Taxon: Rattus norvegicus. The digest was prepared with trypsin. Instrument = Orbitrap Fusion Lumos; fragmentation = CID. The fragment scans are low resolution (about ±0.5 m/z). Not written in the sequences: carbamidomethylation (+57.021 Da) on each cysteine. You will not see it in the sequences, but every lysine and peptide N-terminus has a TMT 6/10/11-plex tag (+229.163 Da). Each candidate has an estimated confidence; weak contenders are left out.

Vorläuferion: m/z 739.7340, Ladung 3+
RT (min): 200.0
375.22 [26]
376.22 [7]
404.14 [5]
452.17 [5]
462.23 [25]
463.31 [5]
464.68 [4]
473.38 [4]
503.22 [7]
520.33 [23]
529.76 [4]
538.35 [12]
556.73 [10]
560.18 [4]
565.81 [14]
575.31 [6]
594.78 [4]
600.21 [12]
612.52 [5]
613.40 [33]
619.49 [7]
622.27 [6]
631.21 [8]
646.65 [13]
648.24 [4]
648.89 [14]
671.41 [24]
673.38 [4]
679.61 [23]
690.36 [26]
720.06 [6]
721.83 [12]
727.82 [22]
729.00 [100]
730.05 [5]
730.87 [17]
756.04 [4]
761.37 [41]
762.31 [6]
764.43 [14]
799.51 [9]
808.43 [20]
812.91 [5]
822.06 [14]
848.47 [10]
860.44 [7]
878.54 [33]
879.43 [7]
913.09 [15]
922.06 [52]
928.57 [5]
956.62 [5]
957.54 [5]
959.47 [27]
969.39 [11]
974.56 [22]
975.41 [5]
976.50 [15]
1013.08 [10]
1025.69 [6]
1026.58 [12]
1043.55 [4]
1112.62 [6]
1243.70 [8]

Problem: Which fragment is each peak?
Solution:
375.22	y3 +SLR
462.23	y4 +S
575.31	y5 +L
690.36	y6 +D
761.37	y7 +A
860.44	y8 +V
974.56	y9 +N
671.41	b4
799.51	b5 +Q
928.57	b6 +E
1043.55	b7 +D
565.81	b8^2+ +S
1243.70	b9 +L
622.27	b9^2+
679.61	b10^2+ +N
729.00	b11^2+ +V
764.43	b12^2+ +A
822.06	b13^2+ +D
878.54	b14^2+ +L
922.06	b15^2+ +S
673.38	y6-NH3
1026.58	b7-NH3
1112.62	b8-H2O
613.40	b9-H2O^2+
720.06	b11-H2O^2+
812.91	b13-H2O^2+
913.09	b15-H2O^2+
1013.08	b17-H2O^2+
376.22	y3 M+1
463.31	y4 M+1
762.31	y7 M+1
975.41	y9 M+1

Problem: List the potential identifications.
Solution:
1. SQLLQEDSLNVADLSSLR	99%

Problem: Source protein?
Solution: Proteasome activator complex subunit 2 (Psme2, Q63798), residues 44 to 61; number of other genes with the same peptide: 1.